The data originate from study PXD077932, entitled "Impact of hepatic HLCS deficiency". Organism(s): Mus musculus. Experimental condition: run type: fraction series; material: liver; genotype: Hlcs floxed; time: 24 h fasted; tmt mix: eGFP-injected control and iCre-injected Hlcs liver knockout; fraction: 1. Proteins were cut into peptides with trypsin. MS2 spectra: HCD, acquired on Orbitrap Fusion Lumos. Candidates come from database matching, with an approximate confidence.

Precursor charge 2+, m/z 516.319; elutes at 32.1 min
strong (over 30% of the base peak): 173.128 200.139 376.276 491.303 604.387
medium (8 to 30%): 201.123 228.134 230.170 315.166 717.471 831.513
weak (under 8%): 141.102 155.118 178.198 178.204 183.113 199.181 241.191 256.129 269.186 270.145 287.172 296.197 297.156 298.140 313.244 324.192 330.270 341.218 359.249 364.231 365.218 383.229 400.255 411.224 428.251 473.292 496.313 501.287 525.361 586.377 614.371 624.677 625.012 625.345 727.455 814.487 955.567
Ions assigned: 376.276: y1 +K[TMT6plex] | 491.303: y2 +D | 604.387: y3 +L | 717.471: y4 +I | 831.513: y5 +N | 201.123: b2 +SL | 315.166: b3 +N | 428.251: b4 +I | 359.249: y1-NH3 | 473.292: y2-H2O | 586.377: y3-H2O | 814.487: y5-NH3 | 183.113: b2-H2O | 297.156: b3-H2O | 298.140: b3-NH3 | 411.224: b4-NH3 | 173.128: a2 | 287.172: a3 | 400.255: a4 | 200.139: int. LN-CO | 228.134: int. LN | 341.218: int. LNI | 230.170: tag ion
Likeliest peptide: SLNILDK[TMT6plex] (prob. 0.98)
Modified residues: a TMT 6/10/11-plex tag on K7
Elemental formula: C43[13C]4H83N10[15N]O14
Monoisotopic mass: 1030.6226 Da
Explained intensity: 90%
Bonds covered: 5 of 6
Stretches of unproven order: S1-L2